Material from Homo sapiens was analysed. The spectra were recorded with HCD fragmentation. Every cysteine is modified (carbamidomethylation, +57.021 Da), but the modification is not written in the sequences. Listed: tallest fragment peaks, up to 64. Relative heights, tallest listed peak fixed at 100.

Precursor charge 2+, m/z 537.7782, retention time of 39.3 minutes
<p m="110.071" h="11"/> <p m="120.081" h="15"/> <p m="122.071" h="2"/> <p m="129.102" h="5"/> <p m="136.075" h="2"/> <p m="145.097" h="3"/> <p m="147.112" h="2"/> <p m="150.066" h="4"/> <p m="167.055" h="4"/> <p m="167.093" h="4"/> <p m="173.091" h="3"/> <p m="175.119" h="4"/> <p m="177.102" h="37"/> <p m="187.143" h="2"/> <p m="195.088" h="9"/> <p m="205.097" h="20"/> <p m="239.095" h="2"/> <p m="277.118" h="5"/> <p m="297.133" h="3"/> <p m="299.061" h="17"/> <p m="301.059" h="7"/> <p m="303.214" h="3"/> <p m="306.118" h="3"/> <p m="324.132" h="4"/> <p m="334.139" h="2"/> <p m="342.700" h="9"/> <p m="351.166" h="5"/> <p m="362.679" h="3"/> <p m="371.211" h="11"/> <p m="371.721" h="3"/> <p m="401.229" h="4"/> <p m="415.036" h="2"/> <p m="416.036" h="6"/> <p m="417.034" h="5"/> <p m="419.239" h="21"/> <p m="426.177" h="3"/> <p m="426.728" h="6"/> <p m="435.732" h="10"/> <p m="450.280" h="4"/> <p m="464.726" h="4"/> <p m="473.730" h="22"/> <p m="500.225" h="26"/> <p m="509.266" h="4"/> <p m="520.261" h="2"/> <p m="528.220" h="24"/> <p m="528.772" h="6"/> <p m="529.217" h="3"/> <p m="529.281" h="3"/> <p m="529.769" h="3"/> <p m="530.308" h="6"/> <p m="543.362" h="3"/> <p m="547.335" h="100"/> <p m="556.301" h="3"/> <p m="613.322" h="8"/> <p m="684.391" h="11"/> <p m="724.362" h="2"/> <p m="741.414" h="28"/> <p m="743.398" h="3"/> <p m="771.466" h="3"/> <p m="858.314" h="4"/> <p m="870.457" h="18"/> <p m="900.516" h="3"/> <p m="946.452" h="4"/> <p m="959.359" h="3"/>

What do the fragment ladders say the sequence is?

The precursor is at m/z 537.7782, its charge is 2+, and its neutral mass is 1073.542 Da.

y ions: C-terminus first, starting mass water plus a proton (19.018):
y1 147.112: +128.094 = K
y2 303.214: +156.102 = R
y3 450.280: +147.066 = F
y4 547.335: +97.055 = P
y5 684.391: +137.056 = H
y6 741.414: +57.023 = G
y7 870.457: +129.043 = E
Difference between MH+ and the last y ion: 204.09 = a gap (could be F + G, in either order)

b series, read from the N-terminus, starting from a proton (1.007):
b2 205.097: +204.090 = a gap (could be F + G, in either order)
b3 334.139: +129.042 = E
b5 528.220: +194.081 = a gap (could be G + H, in either order)

The steps fix [204.090]EGHPFRK, where a mass stands for residues that they leave open.

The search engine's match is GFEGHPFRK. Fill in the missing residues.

204.090: GF, 204.090 by calculation
Total: 1073.541 Da calculated, 1073.542 Da from the precursor.

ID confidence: 0.99
Identified fragments:
y1 +K	147.112
y2 +R	303.214
y3 +F	450.280
y4 +P	547.335
y5 +H	684.391
y5 2+	342.700
y6 +G	741.414
y6 2+	371.211
y7 +E	870.457
y7 2+	435.732
y8 2+ +F	509.266
b2 +GF	205.097
b3 +E	334.139
b5 +GH	528.220
b8 2+ +PFR	464.726
y1-H2O	129.102
y4-NH3	530.308
y7-H2O 2+	426.728
a2	177.102
a5	500.225
precursor-H2O 2+	528.772
int GH-CO	167.093
int GH	195.088
int FE	277.118
int EGH-H2O	306.118
int EGH	324.132
int PFR	401.229
imm. H	110.071
imm. F	120.081